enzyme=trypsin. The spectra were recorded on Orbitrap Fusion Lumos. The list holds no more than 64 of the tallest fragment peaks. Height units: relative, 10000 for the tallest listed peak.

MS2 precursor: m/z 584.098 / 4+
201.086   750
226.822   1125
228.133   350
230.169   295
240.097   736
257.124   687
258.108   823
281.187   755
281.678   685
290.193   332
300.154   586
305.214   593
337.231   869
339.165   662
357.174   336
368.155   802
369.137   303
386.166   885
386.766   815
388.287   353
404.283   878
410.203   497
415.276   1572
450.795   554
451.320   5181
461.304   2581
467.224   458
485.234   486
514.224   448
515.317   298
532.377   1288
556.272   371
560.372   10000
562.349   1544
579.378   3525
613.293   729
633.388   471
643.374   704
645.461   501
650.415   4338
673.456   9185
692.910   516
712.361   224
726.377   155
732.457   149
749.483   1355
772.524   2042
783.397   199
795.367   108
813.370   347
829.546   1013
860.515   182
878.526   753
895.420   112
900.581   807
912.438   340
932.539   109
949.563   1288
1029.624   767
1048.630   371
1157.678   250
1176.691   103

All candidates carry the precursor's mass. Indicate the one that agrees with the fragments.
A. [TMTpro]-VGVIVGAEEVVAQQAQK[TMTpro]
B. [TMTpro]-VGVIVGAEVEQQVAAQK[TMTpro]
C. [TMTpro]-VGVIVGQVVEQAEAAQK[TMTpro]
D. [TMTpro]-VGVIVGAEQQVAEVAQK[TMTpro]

D, that is, [TMTpro]-VGVIVGAEQQVAEVAQK[TMTpro].

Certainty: very strong, 99%
Peak annotations: 451.32 (y1 +K[TMTpro]), 579.38 (y2 +Q), 290.19 (y2(2+)), 650.42 (y3 +A), 749.48 (y4 +V), 878.53 (y5 +E), 949.56 (y6 +A), 1048.63 (y7 +V), 1176.69 (y8 +Q), 404.28 (b1 +[TMTpro]-V), 461.30 (b2 +G), 560.37 (b3 +V), 673.46 (b4 +I), 772.52 (b5 +V), 829.55 (b6 +G), 900.58 (b7 +A), 1029.62 (b8 +E), 1157.68 (b9 +Q), 562.35 (y2-NH3), 281.68 (y2-NH3(2+)), 633.39 (y3-NH3), 732.46 (y4-NH3), 860.52 (y5-H2O), 932.54 (y6-NH3), 532.38 (a3), 645.46 (a4), 201.09 (AE internal), 228.13 (QV internal), 240.10 (EQ-H2O internal), 257.12 (QQ internal), 258.11 (EQ internal), 300.15 (VAE internal), 357.17 (VGAE internal), 368.16 (EQQ-H2O internal), 386.17 (EQQ internal), 485.23 (EQQV internal), 305.21 (intact tag)